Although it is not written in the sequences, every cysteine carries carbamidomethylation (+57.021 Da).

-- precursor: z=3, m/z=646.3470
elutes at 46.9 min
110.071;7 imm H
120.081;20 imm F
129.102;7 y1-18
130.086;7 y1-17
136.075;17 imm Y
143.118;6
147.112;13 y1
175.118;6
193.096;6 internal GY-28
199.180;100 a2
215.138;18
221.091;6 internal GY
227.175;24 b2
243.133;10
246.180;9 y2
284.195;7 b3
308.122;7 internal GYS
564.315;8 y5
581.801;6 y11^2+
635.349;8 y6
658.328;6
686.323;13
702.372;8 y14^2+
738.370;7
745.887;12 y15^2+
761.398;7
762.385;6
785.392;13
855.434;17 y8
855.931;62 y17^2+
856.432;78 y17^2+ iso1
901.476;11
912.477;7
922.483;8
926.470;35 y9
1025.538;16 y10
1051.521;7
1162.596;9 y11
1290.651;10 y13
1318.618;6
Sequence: LIGYSLGAHVAGYAGNFVK (firm)
Precursor mass error: -0.8 ppm
Explained intensity: 79%
Backbone bonds with an ion: 13 of 18
From protein: Endothelial lipase (LIPG, Q9Y5X9)
Taxon: Homo sapiens
Measured neutral mass: 1936.019 Da

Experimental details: Source species: Homo sapiens. The fragments were produced by HCD.